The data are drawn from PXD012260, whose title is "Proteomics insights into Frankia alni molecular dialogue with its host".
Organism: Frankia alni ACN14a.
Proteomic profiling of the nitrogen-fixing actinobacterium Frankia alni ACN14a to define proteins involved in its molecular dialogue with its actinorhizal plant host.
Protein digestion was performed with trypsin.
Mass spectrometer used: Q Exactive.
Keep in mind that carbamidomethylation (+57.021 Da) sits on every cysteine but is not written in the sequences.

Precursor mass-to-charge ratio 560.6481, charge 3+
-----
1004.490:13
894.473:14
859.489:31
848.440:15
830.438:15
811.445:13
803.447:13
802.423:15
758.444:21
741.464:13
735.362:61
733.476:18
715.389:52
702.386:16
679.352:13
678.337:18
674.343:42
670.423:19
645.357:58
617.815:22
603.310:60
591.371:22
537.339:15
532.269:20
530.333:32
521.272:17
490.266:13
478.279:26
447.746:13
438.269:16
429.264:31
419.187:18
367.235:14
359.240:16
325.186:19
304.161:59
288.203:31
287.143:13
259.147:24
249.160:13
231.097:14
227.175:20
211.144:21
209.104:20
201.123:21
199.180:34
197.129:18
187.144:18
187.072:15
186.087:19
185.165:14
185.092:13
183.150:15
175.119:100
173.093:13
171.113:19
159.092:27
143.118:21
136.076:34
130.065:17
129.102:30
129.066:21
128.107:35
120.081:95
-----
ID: HAVIGLTETLDLELR 99%
Mods: none
Error: -1.7 ppm
Matched intensity: 22%
Bonds covered: 9 of 14
Protein match: Short chain dehydrogenase (FRAAL3052, Q0RLA9)
Location: 161-175
Taxon: Frankia alni
Stretches of unproven order: H1-A2, V3-G5, T7-E8, L12-E13
Assigned peaks: y1 175.119; b2 209.104; y2 288.203; b5 478.279; y4 530.333; b6 591.371; y5 645.357; y6 758.444; b8-H2O 803.447; y7 859.489